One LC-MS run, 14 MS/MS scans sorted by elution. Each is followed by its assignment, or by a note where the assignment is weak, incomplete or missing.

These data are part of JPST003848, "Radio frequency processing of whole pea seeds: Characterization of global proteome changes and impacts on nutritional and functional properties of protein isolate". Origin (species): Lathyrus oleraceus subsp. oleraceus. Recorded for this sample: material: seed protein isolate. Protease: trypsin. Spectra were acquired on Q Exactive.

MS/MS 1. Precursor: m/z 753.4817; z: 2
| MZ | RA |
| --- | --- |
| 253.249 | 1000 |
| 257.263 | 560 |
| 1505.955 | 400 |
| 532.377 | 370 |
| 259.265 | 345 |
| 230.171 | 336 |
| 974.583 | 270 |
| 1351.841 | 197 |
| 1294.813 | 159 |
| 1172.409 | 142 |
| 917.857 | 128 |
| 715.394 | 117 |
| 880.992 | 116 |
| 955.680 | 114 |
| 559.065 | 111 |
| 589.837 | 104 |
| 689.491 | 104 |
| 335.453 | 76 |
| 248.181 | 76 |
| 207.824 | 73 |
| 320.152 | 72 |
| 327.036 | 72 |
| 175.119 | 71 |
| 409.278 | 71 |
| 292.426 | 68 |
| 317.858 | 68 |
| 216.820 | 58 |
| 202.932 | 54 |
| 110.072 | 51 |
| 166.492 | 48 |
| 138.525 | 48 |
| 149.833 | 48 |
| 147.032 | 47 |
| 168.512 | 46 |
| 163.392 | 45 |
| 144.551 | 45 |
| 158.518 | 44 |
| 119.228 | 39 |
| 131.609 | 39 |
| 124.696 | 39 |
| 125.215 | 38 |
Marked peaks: no assignments
Best match: no confident match

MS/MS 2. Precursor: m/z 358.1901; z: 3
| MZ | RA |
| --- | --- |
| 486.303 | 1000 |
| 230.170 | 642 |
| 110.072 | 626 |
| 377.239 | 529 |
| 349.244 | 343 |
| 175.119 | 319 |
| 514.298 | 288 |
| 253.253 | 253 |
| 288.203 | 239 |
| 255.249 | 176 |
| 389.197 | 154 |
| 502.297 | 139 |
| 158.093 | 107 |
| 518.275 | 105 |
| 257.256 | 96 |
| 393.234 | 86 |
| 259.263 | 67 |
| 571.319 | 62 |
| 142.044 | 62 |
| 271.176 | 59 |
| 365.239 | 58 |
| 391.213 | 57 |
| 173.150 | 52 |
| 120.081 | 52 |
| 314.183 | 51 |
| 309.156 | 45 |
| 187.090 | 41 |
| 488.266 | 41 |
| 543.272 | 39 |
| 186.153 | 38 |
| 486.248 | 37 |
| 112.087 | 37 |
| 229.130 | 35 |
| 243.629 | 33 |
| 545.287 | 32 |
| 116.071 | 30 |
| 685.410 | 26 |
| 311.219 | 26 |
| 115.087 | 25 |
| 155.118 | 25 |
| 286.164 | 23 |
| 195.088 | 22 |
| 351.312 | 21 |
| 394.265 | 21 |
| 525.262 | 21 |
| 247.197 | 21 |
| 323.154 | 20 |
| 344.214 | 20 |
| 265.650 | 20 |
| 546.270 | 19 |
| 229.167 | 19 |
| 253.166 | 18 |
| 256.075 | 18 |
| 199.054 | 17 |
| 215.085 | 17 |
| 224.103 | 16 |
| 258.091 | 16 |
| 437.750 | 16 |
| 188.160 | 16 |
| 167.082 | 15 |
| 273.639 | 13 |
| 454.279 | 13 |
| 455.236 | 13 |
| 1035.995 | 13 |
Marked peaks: no assignments
Best match: no confident match

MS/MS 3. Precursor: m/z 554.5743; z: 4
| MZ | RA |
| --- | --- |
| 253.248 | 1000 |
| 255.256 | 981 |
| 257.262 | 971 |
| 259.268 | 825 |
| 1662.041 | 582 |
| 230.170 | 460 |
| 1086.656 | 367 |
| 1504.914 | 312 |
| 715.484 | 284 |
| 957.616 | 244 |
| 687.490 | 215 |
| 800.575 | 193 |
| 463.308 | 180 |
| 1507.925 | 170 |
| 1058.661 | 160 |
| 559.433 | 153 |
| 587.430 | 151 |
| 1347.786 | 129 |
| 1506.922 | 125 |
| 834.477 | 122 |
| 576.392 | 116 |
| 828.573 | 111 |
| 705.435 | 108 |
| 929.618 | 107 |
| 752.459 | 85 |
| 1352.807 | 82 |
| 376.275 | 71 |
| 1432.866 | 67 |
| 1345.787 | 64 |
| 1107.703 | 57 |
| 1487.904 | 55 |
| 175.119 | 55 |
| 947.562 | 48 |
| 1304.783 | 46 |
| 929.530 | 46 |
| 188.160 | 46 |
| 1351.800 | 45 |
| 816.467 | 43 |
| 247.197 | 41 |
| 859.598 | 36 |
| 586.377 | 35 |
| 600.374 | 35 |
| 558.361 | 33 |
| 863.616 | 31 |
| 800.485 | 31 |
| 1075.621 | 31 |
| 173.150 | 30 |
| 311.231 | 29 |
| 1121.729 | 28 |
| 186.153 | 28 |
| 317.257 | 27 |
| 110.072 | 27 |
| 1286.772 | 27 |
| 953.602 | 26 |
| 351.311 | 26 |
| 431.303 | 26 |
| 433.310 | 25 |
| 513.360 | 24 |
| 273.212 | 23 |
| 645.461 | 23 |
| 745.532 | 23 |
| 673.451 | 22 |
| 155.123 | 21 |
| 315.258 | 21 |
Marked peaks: no assignments
Best match: not identified
Part of the spectrum fits: (+229.16)-K(+229.16)QIEELSK(+229.16) (3+), giving y1 376.28, y2 463.31, y3 576.39, y4 705.44, b2 715.48, b3 828.57, y5 834.48, y6 947.56, b4 957.62, y7 1075.62, b5 1086.66, b7 1286.77

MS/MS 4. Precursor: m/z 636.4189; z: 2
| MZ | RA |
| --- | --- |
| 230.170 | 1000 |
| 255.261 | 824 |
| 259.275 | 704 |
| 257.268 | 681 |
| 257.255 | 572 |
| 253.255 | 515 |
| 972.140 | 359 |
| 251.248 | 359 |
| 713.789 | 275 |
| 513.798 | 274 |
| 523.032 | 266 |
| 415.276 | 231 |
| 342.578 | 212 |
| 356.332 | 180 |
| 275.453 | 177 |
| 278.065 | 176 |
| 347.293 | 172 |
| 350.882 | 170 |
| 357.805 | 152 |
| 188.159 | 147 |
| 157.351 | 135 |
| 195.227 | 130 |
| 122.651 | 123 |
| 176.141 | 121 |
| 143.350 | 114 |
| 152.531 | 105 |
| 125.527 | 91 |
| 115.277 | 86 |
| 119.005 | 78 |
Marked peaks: no assignments
Best match: no confident match

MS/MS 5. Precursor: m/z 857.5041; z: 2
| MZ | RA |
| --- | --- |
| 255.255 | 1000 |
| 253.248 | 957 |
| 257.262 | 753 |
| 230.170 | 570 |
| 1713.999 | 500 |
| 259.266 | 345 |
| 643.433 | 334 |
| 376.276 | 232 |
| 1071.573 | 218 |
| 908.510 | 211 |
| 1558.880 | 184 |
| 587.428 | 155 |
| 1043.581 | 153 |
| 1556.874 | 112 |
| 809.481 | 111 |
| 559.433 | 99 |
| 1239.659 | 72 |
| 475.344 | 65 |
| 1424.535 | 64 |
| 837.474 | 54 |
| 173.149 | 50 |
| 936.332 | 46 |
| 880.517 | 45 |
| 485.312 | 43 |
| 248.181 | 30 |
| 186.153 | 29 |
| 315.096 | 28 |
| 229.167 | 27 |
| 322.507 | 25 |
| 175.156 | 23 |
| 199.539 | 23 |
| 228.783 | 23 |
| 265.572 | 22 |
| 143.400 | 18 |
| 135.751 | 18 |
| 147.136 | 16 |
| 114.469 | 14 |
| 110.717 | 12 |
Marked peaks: whole tag 230.17, y1 376.28, y2 475.34, a1 559.43, b1 587.43, y4 643.43, a3 809.48, b3 837.47, a4 880.52, b4 908.51, a5 1043.58, b5 1071.57, b7 1239.66, precursor 1714.00
Best match: [+229.1629]-K[+229.1629]C[+45.9877]TAYPAVK[+229.1629]
Assignment confidence: 0.90

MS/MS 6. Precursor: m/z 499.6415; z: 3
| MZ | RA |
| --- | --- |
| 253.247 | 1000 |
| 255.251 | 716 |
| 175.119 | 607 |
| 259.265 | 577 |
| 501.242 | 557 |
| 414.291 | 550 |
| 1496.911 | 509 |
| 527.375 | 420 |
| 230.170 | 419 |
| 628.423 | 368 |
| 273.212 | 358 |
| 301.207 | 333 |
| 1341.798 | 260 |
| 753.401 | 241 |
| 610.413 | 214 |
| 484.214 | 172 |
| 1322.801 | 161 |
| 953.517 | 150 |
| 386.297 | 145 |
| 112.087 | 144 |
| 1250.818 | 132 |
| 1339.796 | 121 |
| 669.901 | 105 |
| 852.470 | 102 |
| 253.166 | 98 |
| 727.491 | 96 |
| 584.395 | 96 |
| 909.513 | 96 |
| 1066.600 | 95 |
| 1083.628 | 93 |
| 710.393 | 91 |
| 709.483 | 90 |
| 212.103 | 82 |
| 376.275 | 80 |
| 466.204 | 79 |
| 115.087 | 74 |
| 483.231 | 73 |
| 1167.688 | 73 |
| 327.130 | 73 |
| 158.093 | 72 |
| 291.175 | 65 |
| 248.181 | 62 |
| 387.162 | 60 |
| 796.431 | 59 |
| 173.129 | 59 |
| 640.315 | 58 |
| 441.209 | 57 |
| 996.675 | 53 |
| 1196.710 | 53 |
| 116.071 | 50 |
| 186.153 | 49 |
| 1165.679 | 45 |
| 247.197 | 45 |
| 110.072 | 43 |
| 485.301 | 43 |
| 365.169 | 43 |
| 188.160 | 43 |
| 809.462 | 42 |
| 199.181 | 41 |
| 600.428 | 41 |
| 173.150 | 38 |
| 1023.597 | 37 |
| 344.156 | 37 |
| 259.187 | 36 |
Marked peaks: immonium H 110.07, immonium R-NH3 112.09, y1-NH3 158.09, y1 175.12, whole tag 230.17, a1 273.21, b1 301.21, a2 386.30, b2 414.29, b3 527.38, y10-NH3 1066.60, y11 1196.71, b11 1322.80, precursor 1496.91
Best match: (+229.16)-ALLVGAGHRFAR
Assignment confidence: 0.30
Other possibilities: anything else [0.70]

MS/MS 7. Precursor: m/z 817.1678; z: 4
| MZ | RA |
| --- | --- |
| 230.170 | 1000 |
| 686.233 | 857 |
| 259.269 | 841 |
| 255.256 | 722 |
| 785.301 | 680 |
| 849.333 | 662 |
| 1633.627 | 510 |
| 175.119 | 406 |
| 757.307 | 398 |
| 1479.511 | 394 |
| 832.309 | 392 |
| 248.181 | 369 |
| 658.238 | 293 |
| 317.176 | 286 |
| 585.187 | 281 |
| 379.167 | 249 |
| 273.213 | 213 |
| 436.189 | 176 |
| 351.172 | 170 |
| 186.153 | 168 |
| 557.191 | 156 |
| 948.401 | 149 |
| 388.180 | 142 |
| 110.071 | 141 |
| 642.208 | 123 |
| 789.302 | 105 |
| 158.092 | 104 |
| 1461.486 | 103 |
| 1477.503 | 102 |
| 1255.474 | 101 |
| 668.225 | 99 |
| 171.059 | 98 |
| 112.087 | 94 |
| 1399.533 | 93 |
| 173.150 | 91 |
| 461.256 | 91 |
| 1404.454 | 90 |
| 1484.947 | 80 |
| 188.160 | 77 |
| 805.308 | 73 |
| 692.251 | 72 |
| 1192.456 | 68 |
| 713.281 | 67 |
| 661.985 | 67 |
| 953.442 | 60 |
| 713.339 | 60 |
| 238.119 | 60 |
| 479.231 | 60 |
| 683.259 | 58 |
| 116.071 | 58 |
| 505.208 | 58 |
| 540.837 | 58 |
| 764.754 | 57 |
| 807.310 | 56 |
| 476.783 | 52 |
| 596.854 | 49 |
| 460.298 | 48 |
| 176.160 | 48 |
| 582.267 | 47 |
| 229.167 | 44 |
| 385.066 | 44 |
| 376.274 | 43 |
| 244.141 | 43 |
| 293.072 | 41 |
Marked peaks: no assignments
Best match: not identified

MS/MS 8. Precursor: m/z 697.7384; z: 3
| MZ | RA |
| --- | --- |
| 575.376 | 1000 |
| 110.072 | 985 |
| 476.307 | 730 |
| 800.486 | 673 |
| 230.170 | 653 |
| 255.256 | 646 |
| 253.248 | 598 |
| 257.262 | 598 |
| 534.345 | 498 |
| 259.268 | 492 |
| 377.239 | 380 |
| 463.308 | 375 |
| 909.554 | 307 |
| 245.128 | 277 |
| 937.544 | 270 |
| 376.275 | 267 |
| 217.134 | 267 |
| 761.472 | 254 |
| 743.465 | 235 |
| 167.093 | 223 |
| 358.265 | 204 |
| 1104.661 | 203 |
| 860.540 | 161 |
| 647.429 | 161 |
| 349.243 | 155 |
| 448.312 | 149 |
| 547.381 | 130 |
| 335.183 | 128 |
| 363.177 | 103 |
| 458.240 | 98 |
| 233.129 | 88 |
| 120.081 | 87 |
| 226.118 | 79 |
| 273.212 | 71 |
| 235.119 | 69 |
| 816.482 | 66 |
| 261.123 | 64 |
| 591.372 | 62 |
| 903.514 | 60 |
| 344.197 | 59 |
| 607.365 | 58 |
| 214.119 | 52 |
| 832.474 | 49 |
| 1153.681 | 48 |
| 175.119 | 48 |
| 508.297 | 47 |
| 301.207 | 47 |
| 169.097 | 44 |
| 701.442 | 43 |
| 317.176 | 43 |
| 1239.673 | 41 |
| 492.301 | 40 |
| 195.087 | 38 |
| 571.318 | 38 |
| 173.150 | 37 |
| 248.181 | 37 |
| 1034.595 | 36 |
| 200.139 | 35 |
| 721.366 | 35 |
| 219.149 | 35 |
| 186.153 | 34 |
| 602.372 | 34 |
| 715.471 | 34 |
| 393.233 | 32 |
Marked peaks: no assignments
Best match: no peptide assigned

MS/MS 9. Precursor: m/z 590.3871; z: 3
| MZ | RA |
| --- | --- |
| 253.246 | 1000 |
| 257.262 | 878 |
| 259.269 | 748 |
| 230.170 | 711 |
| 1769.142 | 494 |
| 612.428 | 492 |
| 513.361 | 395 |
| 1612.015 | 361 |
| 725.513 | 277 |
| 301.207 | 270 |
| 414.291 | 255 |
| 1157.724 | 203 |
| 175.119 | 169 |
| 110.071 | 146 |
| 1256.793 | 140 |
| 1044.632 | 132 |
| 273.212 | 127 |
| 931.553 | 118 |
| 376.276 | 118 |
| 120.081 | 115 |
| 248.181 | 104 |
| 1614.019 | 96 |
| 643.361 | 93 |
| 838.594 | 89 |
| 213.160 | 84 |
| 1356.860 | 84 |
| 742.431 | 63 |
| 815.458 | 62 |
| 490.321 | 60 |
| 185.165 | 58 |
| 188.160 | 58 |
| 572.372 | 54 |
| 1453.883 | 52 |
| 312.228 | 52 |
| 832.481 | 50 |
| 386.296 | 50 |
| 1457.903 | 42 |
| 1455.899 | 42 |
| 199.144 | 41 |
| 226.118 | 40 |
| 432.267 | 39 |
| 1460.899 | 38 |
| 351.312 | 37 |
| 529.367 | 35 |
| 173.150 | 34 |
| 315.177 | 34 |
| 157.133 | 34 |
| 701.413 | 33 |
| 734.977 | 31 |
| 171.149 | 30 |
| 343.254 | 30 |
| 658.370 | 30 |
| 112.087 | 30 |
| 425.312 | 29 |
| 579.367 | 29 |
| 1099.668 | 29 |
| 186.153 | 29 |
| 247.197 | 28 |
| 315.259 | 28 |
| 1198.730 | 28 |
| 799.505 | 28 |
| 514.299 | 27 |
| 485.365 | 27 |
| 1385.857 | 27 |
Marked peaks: no assignments
Best match: no reliable match

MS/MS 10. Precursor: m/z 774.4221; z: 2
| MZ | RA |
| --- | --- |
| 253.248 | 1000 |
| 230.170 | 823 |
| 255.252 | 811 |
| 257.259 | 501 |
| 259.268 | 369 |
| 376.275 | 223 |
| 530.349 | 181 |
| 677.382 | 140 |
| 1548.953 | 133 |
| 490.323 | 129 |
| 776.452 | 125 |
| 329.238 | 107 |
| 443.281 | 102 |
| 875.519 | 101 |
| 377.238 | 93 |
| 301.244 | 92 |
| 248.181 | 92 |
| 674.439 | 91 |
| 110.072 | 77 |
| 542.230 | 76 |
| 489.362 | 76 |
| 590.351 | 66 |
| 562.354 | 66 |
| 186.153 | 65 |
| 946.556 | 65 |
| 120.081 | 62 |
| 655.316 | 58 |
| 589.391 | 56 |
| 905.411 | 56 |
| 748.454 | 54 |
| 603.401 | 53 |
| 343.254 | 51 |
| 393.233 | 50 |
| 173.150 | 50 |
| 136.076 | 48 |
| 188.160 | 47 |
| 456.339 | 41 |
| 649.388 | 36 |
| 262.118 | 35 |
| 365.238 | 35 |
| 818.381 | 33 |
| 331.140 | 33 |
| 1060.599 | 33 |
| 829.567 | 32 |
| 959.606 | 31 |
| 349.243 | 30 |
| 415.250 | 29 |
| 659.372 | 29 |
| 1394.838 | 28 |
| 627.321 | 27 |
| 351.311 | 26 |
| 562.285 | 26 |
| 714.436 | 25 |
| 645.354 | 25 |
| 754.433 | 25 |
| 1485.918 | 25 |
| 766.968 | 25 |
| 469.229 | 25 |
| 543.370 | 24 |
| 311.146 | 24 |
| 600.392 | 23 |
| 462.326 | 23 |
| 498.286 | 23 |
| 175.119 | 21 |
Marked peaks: immonium Y 136.08, whole tag 230.17, a1 365.24, y1 376.28, b1 393.23, y3 530.35, b2 542.23, a3 627.32, b3 655.32, b4 818.38, y6-H2O 875.52, b5 905.41
Best match: [+229.1629]-YC[+45.9877]LYSLPGK[+229.1629]
Assignment confidence: 0.80
Other possibilities: anything else [0.20]
Another precursor seems to contribute: (+229.16)-VNFSVVANLK(+229.16) (2+), giving b2 443.28, y2 489.36, b3 590.35, y3 603.40, y4 674.44, b4 677.38, b5 776.45, b7 946.56, y7 959.61, b8 1060.60

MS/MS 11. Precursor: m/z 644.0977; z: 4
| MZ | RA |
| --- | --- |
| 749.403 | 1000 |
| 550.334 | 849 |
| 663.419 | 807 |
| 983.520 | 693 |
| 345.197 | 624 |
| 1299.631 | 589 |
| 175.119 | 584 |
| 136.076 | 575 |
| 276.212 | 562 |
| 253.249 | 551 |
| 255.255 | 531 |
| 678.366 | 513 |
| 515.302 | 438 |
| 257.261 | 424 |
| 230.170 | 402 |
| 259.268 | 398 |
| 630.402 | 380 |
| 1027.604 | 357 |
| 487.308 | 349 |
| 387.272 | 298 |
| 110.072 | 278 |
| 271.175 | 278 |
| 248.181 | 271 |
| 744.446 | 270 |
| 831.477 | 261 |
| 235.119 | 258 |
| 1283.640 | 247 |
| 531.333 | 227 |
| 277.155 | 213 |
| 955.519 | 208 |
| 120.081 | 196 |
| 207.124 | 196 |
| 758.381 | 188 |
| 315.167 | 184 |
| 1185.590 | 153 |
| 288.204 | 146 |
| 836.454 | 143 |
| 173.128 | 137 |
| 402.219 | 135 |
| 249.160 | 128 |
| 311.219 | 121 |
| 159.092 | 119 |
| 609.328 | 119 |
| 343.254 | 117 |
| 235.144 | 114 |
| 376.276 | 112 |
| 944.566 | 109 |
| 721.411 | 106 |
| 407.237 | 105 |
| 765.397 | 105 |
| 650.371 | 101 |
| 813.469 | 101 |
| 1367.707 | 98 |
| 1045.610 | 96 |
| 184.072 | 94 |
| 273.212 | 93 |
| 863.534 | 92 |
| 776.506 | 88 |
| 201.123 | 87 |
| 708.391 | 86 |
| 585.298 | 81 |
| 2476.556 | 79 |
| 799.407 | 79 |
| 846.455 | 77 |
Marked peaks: no assignments
Best match: no confident match

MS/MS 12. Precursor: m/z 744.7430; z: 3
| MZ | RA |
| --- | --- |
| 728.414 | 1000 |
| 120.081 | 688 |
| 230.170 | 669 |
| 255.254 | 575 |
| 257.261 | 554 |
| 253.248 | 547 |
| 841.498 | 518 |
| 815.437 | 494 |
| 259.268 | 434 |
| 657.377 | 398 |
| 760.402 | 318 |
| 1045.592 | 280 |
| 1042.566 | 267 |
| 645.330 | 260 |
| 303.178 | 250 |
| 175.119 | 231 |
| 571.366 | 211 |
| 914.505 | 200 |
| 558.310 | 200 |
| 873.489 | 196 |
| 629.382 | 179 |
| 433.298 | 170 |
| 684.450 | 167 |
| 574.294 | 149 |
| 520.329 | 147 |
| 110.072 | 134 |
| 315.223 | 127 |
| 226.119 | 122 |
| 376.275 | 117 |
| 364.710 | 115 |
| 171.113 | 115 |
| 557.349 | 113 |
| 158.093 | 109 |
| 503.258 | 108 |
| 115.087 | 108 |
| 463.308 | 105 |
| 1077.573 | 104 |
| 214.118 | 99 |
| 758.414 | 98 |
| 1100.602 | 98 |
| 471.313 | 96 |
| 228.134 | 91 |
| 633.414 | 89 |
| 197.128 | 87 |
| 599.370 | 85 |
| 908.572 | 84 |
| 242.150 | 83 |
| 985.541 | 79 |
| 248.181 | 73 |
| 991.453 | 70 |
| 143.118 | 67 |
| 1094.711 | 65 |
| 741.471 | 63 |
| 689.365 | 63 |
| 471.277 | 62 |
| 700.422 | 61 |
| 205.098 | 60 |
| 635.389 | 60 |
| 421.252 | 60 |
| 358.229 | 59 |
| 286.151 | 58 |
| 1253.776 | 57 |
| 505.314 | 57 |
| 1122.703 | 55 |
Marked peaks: no assignments
Best match: unassigned

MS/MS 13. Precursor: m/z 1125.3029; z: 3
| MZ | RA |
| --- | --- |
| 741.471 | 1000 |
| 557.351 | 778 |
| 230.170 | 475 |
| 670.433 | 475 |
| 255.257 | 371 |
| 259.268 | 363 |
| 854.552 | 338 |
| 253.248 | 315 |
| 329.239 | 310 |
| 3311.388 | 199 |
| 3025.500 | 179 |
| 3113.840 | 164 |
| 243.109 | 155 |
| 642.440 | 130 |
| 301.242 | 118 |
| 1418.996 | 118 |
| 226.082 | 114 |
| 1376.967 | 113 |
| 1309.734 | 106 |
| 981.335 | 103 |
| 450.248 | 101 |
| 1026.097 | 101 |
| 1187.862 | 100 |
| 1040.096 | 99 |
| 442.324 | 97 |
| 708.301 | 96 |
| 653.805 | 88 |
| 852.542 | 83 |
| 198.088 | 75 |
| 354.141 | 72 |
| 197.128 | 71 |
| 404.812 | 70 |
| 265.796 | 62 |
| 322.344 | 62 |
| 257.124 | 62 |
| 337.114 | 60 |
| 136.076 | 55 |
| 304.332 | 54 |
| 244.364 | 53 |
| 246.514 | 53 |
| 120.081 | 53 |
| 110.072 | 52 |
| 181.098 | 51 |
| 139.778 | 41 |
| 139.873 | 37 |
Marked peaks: no assignments
Best match: none found

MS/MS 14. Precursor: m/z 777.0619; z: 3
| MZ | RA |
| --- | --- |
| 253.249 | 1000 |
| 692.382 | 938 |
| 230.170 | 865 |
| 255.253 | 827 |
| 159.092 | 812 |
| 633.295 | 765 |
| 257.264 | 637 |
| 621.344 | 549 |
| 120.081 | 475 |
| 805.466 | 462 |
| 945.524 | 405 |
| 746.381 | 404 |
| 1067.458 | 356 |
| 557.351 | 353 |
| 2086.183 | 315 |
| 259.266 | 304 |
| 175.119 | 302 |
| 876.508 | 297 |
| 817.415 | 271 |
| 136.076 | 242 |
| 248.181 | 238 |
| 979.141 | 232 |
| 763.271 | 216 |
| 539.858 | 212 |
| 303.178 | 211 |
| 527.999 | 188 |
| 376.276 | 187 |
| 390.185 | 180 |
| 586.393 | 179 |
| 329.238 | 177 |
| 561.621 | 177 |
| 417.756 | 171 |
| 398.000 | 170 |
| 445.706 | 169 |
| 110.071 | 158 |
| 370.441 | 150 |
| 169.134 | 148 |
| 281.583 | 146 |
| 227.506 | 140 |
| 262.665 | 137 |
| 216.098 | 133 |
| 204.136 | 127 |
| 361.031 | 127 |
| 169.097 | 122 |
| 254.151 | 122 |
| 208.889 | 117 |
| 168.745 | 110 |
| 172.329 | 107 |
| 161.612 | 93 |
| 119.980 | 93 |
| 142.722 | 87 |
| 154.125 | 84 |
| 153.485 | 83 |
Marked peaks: immonium Y 136.08, immonium W 159.09, y1 175.12, whole tag 230.17, y2 303.18, b3 621.34, y6 633.30, b4 692.38, y7 746.38, b5 805.47, y8 817.42, b6 876.51, b7-H2O 945.52, y10 1067.46
Best match: [+229.1629]-YLDALASLWC[+45.9877]TALGGSEQR
Assignment confidence: 0.90